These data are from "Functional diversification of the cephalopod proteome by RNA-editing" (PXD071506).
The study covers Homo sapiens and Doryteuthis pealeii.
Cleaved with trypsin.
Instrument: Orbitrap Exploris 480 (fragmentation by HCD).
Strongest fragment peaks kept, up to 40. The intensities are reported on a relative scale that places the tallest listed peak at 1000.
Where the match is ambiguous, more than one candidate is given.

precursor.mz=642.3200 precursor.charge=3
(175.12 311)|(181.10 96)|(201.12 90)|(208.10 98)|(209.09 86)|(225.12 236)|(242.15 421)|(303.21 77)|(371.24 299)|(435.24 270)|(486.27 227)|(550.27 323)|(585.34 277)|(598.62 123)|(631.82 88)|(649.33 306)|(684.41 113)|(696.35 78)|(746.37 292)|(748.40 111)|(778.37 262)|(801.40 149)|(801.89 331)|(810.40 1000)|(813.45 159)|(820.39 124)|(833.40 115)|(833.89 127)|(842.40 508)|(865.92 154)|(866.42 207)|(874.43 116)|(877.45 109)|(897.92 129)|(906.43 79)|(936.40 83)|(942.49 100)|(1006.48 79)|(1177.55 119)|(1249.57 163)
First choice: no peptide assigned
Precursor neutral mass: 1923.938 Da